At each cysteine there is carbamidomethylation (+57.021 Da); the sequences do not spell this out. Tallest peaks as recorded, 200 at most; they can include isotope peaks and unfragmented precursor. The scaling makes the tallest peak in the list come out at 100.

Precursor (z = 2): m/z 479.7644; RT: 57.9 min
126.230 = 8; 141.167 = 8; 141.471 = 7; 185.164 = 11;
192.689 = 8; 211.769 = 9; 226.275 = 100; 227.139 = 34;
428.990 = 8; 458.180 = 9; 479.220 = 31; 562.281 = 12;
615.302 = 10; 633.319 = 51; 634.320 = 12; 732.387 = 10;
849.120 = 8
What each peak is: y(5) (562.281), y(6) +A (633.319), y(7) +V (732.387), b(2) +(ac)-AL (227.139), y(6)-18 (615.302), y(6) 13C (634.320)
Possible identities:
* (ac)-ALVATDAQK - probable
Modifications: acetylation on the N-terminus | Elemental formula: C41H71N11O15 | Precursor error: +1.2 ppm | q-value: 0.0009 | Protein: Uncharacterized protein (CHLRE_12g513500v5, A0A2K3D3K4) | Protein positions: 2-10 | Neutral mass: 957.514 Da

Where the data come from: Species in the dataset: Synechocystis sp. PCC 6803 and Chlamydomonas reinhardtii. Recorded for this sample: extract: co-immunoprecipitation eluate, in-gel trypsin digest. The enzyme used for digestion was trypsin. Fragmentation was done with HCD.